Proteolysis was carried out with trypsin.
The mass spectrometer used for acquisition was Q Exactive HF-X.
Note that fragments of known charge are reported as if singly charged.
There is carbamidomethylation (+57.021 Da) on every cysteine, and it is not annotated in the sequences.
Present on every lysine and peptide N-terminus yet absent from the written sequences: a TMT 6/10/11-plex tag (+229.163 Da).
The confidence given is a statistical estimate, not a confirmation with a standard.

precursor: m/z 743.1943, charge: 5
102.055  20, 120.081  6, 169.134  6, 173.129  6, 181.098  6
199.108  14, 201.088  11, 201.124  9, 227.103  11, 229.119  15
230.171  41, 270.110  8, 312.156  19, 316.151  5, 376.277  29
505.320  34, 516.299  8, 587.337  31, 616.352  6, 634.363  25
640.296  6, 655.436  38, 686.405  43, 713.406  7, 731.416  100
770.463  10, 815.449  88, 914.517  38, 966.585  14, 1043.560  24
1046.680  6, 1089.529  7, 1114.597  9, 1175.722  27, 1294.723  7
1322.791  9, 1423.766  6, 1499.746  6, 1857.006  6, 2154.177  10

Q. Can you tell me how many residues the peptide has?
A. 29 residues in total.

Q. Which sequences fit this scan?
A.
1. QGTAVEVEAESLDPTVKPVDVGGDEPEEK, 0.99

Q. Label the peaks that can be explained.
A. 102.055 = immonium E, 173.129 = int. SL-CO, 181.098 = int. PT-H2O, 199.108 = int. PT, 201.088 = int. EA, 201.124 = int. SL, 227.103 = int. EP, 229.119 = int. VE, 230.171 = intact tag, 312.156 = int. PVD, 316.151 = int. SLD, 376.277 = y1, 505.320 = y2, 516.299 = b3, 587.337 = b4, 616.352 = y3-H2O, 634.363 = y3, 655.436 = int. PTVK, 686.405 = b5, 713.406 = y4-H2O, 731.416 = y4, 815.449 = b6, 914.517 = b7, 1043.560 = b8, 1089.529 = y8, 1114.597 = b9, 1499.746 = y12, 1857.006 = y13, 2154.177 = y16

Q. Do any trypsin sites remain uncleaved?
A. Count: 0.

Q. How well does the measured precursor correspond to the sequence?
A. m/z (calc) = 743.1942; error = +0.1 ppm.

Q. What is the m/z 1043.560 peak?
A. At m/z 1043.560: b8, corresponding to the first 8 residues (QGTAVEVE), charge 1+.